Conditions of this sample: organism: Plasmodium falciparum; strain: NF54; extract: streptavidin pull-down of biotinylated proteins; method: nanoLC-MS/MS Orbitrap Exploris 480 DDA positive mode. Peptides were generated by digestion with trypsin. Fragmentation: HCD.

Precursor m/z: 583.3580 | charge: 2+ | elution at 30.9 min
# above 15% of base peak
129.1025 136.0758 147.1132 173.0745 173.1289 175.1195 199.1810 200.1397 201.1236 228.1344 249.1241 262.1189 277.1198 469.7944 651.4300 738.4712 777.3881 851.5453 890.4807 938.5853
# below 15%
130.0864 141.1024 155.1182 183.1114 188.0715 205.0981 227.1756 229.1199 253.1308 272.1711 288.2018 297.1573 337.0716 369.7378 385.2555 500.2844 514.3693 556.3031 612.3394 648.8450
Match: NISLSHIILR (99%)
Formula: C52H92N16O14
Precursor error: +3.0 ppm
Matched intensity: 53%
Bond coverage: 7 of 9
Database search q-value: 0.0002
Ion assignments: 173.1289: IS-CO internal | 175.1195: y1 | 183.1114: IS-H2O internal | 199.1810: II-CO internal | 200.1397: a2 | 201.1236: IS internal | 227.1756: II internal | 228.1344: b2 | 288.2018: y2 | 297.1573: b3-H2O | 369.7378: y6++ | 469.7944: y8++ | 514.3693: y4 | 651.4300: y5 | 738.4712: y6 | 851.5453: y7 | 938.5853: y8